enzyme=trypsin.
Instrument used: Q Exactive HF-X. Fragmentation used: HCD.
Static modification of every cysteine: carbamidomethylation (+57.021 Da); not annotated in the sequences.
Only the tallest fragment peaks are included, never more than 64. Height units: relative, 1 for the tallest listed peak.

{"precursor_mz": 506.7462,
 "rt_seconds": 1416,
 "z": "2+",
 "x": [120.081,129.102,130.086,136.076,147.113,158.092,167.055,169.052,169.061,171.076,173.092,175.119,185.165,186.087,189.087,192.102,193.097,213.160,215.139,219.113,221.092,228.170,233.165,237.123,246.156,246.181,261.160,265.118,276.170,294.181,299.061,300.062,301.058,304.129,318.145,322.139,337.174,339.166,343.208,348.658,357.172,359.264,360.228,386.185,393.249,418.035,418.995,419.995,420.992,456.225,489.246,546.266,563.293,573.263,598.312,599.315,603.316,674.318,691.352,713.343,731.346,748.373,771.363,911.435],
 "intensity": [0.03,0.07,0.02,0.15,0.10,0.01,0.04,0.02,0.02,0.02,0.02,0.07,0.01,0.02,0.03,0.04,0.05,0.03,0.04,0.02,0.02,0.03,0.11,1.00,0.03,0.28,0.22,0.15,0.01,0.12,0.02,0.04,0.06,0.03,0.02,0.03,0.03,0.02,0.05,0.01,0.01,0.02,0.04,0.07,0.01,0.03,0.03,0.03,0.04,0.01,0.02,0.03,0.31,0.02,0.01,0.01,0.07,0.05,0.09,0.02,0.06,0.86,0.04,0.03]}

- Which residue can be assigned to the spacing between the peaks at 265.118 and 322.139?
  That is a gap of 57.021, so it matches glycine (G) (residue mass 57.021).

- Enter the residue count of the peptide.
  It has 9 residues.

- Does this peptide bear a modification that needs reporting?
  Nope.

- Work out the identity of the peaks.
  136.076: immonium Y; 158.092: y1-NH3; 175.119: y1; 186.087: internal GQ; 193.097: internal YG-CO; 221.092: internal YG; 237.123: a2; 246.156: y2; 265.118: b2; 304.129: b3-H2O; 318.145: internal GPY; 322.139: b3; 456.225: y8++; 489.246: y4-NH3; 546.266: y5-NH3; 563.293: y5; 691.352: y6; 731.346: y7-NH3; 748.373: y7; 911.435: y8

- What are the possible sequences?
  TYGQGPYAR (99%)

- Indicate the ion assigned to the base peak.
  The ion a2 gives the peak at m/z 237.123; it corresponds to the first 2 residues (TY), charge 1+, minus CO.

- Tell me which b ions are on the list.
  b2 and b3.

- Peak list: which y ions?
  y1, y2, y5, y6, y7 and y8.